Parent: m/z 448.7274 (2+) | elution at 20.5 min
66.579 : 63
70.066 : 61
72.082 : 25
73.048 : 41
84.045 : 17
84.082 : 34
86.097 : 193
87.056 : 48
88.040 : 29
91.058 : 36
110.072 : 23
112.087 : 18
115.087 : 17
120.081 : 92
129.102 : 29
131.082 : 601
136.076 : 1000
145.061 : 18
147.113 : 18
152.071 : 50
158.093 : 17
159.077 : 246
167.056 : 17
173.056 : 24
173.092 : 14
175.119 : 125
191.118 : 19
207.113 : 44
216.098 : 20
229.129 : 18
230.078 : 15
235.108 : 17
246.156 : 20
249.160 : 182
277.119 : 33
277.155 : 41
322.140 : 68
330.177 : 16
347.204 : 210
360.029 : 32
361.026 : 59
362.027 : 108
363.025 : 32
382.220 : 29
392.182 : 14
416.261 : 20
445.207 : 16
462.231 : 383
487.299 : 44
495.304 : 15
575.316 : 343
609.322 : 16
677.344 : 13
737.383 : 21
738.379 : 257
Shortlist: {"SAYLDTAR": "99%"}
Modifications: none | Share of listed intensity explained: 78% | Species: Paracoccus denitrificans | Observed mass: 895.440 Da
Matched peaks: 86.097 imm L/I, 88.040 imm D, 112.087 imm R-NH3, 131.082 a2, 136.076 imm Y, 158.093 y1-NH3, 159.077 b2, 173.092 internal TA, 175.119 y1, 207.113 internal AY-CO, 229.129 y2-NH3, 235.108 internal AY, 246.156 y2, 249.160 internal YL-CO, 277.155 internal YL, 322.140 b3, 330.177 y3-NH3, 347.204 y3, 392.182 internal YLD, 445.207 y4-NH3, 462.231 y4, 575.316 y5, 738.379 y6

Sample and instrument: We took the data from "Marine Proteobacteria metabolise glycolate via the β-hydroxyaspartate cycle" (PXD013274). The biological source of the sample is Paracoccus denitrificans PD1222. Protease: trypsin. The instrument in this experiment was Q Exactive.